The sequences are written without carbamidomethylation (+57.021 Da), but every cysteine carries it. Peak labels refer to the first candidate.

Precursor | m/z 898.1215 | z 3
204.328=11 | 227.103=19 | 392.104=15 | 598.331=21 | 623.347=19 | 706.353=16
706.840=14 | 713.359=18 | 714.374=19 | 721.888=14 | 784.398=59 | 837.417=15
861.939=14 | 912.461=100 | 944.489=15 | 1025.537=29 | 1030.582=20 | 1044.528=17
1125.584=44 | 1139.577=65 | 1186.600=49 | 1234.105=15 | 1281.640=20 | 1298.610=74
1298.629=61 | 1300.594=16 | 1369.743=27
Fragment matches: y4 598.331, y5 +D 713.359, y6 +A 784.398, y7 +Q 912.461, y8 +L 1025.537, y9 +N 1139.577, y11 +AA 1281.640, b11 1298.610, b12++ +I 706.353
Candidate sequences:
- LLNNGDRWEAEIAANLQADFLYR - 0.90
Formula: C120H182N34O37; Theoretical neutral mass: 2691.3405 Da; Protein: 4Fe-4S ferredoxin-type domain-containing protein (NEMVEDRAFT_v1g111058, A7SAJ7); Species: Nematostella vectensis; Measured neutral mass: 2691.343 Da; Order taken from the database: L1-E11, F20-R23

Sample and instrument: Sample: Nematostella vectensis. Peptides were generated by digestion with trypsin. Instrument of acquisition: Q Exactive. Peaks come from MaxQuant's processed lists, in which most multiply charged fragments are given as 1+.